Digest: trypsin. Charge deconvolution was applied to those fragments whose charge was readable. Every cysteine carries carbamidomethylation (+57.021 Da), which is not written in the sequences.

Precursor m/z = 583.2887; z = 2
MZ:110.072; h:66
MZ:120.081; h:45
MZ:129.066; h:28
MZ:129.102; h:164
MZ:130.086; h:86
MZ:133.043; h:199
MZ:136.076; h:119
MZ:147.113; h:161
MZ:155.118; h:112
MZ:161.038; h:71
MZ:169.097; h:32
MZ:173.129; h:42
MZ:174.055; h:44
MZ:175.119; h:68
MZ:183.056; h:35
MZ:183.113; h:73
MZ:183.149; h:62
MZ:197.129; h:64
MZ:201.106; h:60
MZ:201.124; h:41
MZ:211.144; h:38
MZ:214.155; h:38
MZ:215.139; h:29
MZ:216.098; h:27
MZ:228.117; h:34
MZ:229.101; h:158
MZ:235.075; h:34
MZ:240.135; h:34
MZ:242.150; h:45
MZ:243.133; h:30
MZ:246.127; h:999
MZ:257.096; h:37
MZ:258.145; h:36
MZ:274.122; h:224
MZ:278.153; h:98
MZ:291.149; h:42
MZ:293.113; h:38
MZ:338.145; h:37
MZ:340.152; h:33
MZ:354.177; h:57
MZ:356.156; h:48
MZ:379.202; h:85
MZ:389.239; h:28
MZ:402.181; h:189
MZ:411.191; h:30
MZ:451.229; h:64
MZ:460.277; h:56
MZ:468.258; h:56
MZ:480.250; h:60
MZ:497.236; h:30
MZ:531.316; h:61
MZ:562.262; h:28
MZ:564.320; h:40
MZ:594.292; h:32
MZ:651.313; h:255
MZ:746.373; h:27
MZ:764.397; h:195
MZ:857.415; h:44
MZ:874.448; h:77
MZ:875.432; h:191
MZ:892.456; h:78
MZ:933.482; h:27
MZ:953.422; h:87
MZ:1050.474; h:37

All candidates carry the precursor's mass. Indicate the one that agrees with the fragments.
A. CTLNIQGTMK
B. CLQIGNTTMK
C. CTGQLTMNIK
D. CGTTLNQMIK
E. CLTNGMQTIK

The peptide is CLQIGNTTMK (B).

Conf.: 99%
Marked peaks: 246.127: a2 | 651.313: y6 | 274.122: b2 | 133.043: a1 | 764.397: y7 | 875.432: y8-NH3 | 402.181: b3 | 129.102: y1-H2O | 147.113: y1 | 278.153: y2 | 130.086: y1-NH3 | 379.202: y3 | 892.456: y8 | 874.448: y8-H2O | 480.250: y4 | 242.150: LQ internal | 214.155: LQ-CO internal | 594.292: y5 | 216.098: NT internal